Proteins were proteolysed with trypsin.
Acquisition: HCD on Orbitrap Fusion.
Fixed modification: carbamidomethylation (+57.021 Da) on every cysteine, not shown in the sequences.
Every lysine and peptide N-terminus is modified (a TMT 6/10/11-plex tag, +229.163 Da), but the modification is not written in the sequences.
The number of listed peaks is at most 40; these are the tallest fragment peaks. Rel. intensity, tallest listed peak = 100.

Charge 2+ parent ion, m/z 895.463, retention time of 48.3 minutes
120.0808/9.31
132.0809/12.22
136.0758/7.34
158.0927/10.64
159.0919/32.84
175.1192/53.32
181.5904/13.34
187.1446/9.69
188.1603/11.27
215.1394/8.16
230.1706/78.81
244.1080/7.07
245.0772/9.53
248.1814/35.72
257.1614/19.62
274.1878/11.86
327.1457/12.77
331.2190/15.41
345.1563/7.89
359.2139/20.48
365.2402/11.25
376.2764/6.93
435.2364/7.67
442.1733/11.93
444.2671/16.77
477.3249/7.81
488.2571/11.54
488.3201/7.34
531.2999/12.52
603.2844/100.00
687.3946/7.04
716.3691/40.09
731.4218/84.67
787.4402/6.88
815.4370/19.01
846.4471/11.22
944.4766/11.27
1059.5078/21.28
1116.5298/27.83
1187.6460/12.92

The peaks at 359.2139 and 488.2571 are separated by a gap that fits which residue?
The match is glutamate (E): gap 129.0432, residue mass 129.0426.

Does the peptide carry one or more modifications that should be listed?
None.

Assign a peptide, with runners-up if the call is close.
EEDIVEDGWTIVR (99%)

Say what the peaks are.
y1-NH3 158.0927
immonium W 159.0919
y1 175.1192
internal TI-CO 187.1446
internal TI 215.1394
intact tag 230.1706
internal GW 244.1080
internal ED 245.0772
y2-NH3 257.1614
y2 274.1878
internal GWT-H2O 327.1457
a1 331.2190
internal GWT 345.1563
b1 359.2139
b2 488.2571
y4 488.3201
b3 603.2844
b4 716.3691
y6 731.4218
a5 787.4402
b5 815.4370
y7 846.4471
b6 944.4766
b7 1059.5078
b8 1116.5298
y10 1187.6460

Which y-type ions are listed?
y1, y2, y4, y6, y7 and y10.

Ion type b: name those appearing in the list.
b1, b2, b3, b4, b5, b6, b7 and b8.

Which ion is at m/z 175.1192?
m/z 175.1192 = y1; the last residue (R), charge 1+.

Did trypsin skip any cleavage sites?
Missed cleavages: none.